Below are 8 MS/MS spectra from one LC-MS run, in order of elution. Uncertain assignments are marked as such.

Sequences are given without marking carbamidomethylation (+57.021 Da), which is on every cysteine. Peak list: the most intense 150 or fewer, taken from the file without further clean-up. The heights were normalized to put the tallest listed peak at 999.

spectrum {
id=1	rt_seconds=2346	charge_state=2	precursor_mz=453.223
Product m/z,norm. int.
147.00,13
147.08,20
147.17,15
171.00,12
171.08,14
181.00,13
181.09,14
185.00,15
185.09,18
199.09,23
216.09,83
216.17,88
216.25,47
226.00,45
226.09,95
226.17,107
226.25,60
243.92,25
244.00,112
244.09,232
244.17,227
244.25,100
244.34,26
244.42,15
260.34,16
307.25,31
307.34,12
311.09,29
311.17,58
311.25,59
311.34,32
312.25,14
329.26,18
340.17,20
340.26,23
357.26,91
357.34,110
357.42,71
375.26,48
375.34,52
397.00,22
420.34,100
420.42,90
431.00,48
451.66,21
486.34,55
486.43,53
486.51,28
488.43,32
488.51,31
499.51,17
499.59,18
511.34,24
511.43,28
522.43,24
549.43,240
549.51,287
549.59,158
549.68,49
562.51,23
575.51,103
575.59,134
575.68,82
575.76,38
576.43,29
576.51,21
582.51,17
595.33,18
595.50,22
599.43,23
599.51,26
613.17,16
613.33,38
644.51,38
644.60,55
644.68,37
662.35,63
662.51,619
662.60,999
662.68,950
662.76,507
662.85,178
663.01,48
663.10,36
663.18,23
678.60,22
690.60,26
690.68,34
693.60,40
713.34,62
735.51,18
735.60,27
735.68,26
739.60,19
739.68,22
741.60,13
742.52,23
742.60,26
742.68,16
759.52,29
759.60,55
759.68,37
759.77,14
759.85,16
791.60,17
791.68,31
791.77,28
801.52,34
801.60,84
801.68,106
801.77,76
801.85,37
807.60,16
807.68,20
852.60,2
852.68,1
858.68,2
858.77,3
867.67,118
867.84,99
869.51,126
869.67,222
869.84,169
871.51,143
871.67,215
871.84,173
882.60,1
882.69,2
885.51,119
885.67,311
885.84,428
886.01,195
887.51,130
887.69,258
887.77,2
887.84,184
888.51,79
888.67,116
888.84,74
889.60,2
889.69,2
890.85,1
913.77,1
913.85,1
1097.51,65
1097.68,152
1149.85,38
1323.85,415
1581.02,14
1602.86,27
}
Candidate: NELELCK
P(correct): 85%
Ions assigned: 216.17 a(2); 226.17 b(2)-18; 244.09 b(2); 307.25 y(2); 340.26 b(3)-17; 357.34 b(3); 420.34 y(3); 486.34 b(4); 549.51 y(4); 599.51 b(5); 644.60 y(5)-18; 662.60 y(5); 742.60 b(6)-17; 759.60 b(6); 791.68 y(6)

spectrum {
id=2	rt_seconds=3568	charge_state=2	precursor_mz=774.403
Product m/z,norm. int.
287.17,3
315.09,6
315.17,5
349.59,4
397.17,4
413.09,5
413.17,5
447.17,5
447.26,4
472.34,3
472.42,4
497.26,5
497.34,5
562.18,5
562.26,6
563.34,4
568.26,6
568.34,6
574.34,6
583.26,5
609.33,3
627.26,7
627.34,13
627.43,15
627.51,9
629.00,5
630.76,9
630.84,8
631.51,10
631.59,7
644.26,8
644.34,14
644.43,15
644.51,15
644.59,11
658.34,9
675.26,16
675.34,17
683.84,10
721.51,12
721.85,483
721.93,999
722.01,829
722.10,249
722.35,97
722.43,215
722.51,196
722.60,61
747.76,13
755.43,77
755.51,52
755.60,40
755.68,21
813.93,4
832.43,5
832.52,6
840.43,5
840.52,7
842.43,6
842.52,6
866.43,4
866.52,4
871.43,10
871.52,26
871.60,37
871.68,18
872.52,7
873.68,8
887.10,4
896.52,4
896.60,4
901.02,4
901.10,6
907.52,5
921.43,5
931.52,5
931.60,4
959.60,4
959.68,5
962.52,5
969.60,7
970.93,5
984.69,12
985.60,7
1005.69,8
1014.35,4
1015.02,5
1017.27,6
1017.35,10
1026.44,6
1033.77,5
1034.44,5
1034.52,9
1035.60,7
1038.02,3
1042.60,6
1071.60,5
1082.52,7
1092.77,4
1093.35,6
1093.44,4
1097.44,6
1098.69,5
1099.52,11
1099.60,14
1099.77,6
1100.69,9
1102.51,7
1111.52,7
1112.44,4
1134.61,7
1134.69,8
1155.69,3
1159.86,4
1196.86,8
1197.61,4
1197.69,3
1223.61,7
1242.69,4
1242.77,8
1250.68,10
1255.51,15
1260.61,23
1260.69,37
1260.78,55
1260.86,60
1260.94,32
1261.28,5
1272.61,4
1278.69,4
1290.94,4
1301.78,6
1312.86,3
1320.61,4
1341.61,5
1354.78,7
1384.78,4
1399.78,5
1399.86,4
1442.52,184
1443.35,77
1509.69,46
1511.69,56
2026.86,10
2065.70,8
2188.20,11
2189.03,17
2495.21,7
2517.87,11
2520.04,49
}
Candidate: unassigned

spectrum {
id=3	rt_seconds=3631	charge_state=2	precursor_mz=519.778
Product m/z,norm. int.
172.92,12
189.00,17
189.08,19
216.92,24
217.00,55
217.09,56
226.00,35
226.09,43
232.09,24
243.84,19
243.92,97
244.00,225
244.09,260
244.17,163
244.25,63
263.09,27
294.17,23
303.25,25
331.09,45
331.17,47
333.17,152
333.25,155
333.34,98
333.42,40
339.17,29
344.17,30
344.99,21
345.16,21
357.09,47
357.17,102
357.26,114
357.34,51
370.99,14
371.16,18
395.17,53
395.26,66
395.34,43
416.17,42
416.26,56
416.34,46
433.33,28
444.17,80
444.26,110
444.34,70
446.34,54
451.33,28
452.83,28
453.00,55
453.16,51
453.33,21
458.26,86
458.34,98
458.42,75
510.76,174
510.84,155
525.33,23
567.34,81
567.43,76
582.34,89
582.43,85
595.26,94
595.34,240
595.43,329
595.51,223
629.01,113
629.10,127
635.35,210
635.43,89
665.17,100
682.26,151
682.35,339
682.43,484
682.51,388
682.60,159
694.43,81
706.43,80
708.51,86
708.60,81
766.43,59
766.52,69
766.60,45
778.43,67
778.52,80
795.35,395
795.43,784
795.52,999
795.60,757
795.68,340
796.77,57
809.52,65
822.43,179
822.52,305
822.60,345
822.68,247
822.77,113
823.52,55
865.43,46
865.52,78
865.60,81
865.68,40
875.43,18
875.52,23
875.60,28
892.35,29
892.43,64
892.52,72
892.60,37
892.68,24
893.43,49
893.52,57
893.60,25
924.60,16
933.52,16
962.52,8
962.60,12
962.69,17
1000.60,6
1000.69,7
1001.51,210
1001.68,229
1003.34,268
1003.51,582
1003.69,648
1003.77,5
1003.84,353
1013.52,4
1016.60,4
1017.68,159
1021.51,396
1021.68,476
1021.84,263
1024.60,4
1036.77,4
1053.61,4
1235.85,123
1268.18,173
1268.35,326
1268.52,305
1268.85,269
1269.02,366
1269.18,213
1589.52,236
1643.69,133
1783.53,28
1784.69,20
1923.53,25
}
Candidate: DKISSDFVK
P(correct): 35%
Ions assigned: 226.09 b(2)-18; 244.09 b(2); 339.17 b(3)-18; 357.26 b(3); 416.26 a(4); 444.26 b(4); 510.76 parent-18^2; 595.43 y(5); 682.43 y(6); 778.52 y(7)-17; 795.52 y(7); 875.60 b(8)-17; 892.52 b(8)

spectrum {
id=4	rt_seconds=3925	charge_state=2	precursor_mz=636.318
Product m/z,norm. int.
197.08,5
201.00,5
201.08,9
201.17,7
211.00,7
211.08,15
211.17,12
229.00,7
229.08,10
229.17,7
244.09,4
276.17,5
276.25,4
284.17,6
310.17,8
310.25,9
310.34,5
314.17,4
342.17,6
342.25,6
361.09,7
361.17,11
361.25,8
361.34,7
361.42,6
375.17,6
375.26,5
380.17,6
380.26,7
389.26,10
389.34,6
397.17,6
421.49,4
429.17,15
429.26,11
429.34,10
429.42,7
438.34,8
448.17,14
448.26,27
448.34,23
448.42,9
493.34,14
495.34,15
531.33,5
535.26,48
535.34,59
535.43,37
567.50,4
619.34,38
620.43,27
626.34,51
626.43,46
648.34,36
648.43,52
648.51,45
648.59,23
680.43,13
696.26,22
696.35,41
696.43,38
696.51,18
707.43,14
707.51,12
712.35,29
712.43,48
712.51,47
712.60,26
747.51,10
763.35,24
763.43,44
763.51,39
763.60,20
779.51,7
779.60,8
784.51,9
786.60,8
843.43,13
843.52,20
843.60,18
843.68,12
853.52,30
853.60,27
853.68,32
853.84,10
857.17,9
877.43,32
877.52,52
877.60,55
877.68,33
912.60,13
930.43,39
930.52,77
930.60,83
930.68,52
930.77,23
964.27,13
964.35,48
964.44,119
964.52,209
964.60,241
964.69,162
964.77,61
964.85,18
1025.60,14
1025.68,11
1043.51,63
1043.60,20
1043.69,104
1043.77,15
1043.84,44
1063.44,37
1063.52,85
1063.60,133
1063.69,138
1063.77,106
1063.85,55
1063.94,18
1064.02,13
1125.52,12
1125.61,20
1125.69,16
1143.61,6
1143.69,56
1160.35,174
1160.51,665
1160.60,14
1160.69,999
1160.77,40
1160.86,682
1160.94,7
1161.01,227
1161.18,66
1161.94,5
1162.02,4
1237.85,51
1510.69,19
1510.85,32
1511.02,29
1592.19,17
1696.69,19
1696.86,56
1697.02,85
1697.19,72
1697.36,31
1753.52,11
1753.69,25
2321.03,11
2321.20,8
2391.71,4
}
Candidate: DIISMGEHLEK
P(correct): 55%
Ions assigned: 712.43 y(6); 930.60 y(8); 1043.69 y(9); 1125.61 b(10)

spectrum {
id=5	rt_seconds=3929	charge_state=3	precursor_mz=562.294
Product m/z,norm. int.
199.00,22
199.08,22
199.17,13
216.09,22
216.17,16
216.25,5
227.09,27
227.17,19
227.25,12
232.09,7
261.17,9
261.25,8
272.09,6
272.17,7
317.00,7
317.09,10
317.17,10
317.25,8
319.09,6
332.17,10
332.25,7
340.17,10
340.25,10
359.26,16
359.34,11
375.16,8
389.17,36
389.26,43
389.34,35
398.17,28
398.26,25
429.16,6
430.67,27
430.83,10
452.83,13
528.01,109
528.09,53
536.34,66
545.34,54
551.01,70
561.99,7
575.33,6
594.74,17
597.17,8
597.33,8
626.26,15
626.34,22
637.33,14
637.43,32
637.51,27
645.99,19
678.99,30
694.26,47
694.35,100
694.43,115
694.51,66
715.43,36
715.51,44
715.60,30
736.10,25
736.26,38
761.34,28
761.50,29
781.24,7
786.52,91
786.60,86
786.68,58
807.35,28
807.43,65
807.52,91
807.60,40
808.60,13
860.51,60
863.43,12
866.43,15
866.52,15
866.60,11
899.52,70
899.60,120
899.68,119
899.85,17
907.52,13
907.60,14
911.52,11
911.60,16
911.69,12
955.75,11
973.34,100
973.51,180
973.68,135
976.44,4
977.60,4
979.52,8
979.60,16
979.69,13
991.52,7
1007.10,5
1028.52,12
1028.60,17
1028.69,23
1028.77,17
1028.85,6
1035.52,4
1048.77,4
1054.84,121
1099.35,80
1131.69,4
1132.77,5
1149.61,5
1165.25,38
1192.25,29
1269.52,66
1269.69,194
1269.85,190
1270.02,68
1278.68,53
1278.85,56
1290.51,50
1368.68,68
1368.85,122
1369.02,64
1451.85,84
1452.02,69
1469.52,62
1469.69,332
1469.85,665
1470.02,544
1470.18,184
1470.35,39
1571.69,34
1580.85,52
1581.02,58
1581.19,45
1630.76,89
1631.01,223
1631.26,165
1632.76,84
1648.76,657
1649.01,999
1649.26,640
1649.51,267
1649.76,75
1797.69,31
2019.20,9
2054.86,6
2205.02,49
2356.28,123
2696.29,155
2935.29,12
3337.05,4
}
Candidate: no reliable match

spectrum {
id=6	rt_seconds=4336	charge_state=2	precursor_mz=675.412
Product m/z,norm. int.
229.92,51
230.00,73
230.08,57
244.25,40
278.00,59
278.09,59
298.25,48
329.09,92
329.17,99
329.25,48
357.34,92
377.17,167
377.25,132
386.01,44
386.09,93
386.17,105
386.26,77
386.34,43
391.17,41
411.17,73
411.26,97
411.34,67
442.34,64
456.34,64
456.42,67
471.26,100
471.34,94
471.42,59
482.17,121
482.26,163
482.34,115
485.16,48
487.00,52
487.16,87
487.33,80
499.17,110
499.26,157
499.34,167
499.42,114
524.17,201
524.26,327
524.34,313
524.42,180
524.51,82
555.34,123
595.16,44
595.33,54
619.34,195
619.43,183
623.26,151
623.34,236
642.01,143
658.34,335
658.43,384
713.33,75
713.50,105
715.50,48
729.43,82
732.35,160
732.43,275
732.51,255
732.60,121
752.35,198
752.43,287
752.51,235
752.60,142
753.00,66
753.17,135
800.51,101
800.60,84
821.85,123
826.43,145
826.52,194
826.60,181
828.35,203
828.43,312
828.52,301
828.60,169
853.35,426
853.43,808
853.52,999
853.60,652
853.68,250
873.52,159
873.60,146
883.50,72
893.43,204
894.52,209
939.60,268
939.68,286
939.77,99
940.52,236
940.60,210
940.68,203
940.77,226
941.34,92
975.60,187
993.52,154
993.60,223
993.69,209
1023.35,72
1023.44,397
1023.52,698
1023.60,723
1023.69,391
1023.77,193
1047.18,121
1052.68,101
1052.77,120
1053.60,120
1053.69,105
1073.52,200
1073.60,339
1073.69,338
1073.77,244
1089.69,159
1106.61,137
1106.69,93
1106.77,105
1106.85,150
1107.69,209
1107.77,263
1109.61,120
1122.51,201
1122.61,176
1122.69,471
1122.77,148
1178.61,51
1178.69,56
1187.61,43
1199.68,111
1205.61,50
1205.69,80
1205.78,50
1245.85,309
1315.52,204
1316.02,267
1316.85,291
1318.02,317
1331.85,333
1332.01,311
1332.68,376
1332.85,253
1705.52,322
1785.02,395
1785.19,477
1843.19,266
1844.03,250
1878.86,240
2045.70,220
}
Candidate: KVKFDYIVLPK
P(correct): 30%
Ions assigned: 244.25 y(2); 357.34 y(3); 391.17 b(6)^2; 456.42 y(4); 485.16 b(4)-18; 715.50 y(6)-17; 732.43 y(6); 894.52 b(7); 975.60 b(8)-18; 993.60 b(8); 1089.69 b(9)-17; 1106.85 b(9); 1122.69 y(9)

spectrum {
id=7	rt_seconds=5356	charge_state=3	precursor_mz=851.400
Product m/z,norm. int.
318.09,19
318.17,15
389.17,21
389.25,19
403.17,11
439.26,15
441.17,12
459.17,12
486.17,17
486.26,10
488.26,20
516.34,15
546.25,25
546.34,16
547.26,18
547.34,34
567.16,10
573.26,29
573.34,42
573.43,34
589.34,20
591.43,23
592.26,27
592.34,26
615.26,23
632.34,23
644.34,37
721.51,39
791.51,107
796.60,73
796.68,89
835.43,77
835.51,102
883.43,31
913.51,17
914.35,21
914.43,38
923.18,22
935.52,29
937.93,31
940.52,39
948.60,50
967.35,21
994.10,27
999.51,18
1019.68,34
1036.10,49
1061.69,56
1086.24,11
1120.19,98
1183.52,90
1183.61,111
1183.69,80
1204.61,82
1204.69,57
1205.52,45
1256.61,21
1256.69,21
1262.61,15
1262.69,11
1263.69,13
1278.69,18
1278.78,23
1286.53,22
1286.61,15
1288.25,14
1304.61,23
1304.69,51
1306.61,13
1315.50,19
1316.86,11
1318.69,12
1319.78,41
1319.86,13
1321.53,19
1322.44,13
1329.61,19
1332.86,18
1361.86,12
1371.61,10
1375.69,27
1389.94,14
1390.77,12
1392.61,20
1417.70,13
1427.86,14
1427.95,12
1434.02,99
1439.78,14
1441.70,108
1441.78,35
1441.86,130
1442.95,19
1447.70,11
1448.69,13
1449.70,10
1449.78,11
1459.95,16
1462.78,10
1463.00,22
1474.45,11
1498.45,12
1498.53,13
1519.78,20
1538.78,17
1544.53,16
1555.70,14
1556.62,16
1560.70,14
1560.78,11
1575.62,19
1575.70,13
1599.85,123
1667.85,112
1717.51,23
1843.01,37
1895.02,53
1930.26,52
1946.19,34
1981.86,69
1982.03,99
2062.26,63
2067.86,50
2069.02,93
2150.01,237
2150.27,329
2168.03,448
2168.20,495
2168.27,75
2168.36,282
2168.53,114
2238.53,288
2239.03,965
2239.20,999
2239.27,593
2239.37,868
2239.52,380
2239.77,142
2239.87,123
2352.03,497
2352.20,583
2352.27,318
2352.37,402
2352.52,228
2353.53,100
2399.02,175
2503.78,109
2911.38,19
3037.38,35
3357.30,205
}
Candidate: not identified

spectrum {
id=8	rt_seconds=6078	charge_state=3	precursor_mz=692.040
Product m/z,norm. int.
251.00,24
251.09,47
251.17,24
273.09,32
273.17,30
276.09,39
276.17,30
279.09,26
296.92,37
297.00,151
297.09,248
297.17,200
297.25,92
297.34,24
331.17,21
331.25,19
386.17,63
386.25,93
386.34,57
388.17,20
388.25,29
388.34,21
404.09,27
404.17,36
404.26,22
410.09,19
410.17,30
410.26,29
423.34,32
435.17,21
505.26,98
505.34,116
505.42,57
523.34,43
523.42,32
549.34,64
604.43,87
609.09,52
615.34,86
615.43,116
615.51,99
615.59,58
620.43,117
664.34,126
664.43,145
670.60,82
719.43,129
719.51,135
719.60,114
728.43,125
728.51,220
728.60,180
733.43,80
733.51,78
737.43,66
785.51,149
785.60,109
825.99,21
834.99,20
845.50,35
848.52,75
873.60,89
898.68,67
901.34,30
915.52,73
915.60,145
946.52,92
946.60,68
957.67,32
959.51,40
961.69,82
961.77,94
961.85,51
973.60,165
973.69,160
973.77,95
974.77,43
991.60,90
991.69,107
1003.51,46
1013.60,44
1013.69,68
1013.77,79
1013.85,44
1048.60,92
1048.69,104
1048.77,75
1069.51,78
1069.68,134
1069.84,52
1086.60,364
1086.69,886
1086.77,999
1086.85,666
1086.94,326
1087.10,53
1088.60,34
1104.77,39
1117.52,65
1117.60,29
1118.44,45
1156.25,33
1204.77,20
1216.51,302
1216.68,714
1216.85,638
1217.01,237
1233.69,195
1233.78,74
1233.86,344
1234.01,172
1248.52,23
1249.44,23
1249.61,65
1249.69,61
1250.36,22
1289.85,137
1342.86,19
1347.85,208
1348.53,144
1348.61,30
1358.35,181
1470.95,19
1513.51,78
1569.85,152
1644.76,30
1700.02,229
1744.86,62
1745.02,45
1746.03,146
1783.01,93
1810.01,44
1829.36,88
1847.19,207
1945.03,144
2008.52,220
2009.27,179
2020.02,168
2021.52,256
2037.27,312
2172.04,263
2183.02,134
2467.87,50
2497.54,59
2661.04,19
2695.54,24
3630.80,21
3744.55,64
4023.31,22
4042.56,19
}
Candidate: NLTTELIINESLEVTQTR
P(correct): 70%
Ions assigned: 276.09 y(2); 386.25 y(3)-18; 404.17 y(3); 505.34 y(4); 604.43 y(5); 733.43 y(6); 785.51 b(7) or b(14)^2; 873.60 y(15)^2; 898.68 b(8); 1289.85 y(11); 1470.95 b(13); 1569.85 b(14); 1644.76 y(14); 1746.03 y(15); 1847.19 y(16)

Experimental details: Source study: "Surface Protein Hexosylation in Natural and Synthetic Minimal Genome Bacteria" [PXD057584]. Species listed for the study: Mycoplasmoides genitalium G37 and Mycoplasma mycoides subsp. capri str. GM12. Stationary-phase cells grown in SP4 with maltose, PBS-washed, osmotically lysed, membranes pelleted at 36,000 x g; Rapigest, reduction/alkylation, trypsin/Lys-C digest, C18 cleanup; nanoLC C18 on Orbitrap Velos Pro, top-18 CID DDA. The sample: strain: JCVI-Syn3A; material: membrane-enriched cell fraction; genotype: synthetic minimal genome; medium: SP4 medium with 3 mg/mL maltose; time: stationary phase; extract: trypsin/Lys-C digest, C18 cleanup. The protein sample was treated with trypsin for digestion. Acquisition was done on LTQ Orbitrap Velos Pro. Fragment masses are of low resolution, good to about 0.5 m/z.